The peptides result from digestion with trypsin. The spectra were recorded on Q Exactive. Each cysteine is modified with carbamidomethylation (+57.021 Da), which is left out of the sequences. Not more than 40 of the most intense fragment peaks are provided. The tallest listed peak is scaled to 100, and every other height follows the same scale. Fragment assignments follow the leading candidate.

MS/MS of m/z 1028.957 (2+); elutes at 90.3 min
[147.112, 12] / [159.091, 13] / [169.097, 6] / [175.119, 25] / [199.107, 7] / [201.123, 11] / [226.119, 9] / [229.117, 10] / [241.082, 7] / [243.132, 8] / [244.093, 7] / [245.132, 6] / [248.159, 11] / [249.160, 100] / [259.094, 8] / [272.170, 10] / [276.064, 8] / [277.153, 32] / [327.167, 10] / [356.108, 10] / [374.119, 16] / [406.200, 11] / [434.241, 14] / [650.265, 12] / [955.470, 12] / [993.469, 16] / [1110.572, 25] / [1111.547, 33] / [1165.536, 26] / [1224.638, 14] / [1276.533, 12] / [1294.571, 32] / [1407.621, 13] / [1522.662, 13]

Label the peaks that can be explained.
147.112: y_1, 248.159: y_2, 434.241: y_3, 993.469: y_8, 1165.536: y_10, 1294.571: y_11, 1407.621: y_12, 1522.662: y_13, 277.153: b_2, 406.200: b_3, 650.265: b_5, 1276.533: y_11-H2O, 249.160: a_2, 201.123: internal DI-CO, 229.117: internal DI, 241.082: internal EE-H2O, 243.132: internal IE, 259.094: internal EE, 356.108: internal EED-H2O, 374.119: internal EED, 159.091: immonium W

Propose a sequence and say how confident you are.
YIEEDIEGDGLEEMWTK [high]

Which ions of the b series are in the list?
b2, b3 and b5.

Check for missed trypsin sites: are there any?
Zero missed sites.

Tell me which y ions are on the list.
y1, y2, y3, y8, y10, y11, y12 and y13.